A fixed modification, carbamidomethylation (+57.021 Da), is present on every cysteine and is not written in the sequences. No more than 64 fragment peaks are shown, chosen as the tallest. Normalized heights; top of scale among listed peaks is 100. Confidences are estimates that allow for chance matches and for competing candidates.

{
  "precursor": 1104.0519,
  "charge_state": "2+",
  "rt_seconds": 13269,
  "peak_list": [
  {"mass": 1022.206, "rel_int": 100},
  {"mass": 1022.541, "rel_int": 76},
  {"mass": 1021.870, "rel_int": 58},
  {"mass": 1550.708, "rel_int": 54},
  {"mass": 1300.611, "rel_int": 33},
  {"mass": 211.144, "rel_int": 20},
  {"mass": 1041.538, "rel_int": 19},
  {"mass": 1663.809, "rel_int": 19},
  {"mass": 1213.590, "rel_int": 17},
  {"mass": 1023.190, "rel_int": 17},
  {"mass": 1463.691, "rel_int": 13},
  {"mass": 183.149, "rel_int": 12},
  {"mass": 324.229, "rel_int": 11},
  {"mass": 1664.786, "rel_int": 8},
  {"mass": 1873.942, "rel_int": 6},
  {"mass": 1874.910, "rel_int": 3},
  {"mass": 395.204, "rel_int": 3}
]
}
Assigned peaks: 395.204 (y3 +GYR); 1041.538 (y9); 1213.590 (y11 +GN(deam)); 1300.611 (y12 +S); 1463.691 (y13 +Y); 1550.708 (y14 +S); 1663.809 (y15 +I); 1873.942 (y17 +PI); 324.229 (internal-PII)
Suggested sequence: SVFPIISYSGN(deam)AALEYVGYR
Probability: 0.90
Formula: C103H151N23O31
Calculated mass: 2206.0946 Da
Share of listed intensity explained: 37%
Cleavages seen: 8 of 19
Species: Pseudomonas putida
Measured neutral mass: 2206.089 Da

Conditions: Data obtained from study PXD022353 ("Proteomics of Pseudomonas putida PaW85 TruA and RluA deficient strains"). In terms of species, the sample is from Pseudomonas putida KT2440. The sample: strain: PaW85 (KT2440 isogenic); material: whole cells; genotype: wild type; medium: M9 glucose + casamino acids; time: mid-log phase. The proteins had been digested by trypsin. The instrument in this experiment was LTQ Orbitrap XL.